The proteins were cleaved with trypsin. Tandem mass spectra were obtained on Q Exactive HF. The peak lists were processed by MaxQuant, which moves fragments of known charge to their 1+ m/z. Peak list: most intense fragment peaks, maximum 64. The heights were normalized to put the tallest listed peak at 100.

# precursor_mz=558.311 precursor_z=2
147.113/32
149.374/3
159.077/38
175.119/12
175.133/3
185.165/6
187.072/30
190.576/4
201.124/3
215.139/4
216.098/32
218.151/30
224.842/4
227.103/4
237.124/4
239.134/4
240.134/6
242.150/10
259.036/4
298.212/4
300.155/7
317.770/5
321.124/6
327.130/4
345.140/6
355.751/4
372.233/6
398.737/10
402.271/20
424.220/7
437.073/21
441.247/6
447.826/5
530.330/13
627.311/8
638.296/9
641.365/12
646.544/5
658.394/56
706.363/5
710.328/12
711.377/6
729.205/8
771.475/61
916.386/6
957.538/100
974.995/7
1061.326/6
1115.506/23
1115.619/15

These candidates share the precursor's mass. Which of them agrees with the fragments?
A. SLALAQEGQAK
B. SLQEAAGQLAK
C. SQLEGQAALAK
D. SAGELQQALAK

D
Matched b and y ions: 3 for A, 4 for B, 5 for C and 10 for D.

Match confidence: 0.90
Identified fragments:
y1	147.11
b2	159.08
internal GE	187.07
y2-NH3	201.12
b3	216.10
y2	218.15
internal LQ	242.15
internal GEL	300.16
b4-H2O	327.13
b4	345.14
y4	402.27
internal LQQA	441.25
y5	530.33
y6-NH3	641.37
y6	658.39
y7	771.48
y9	957.54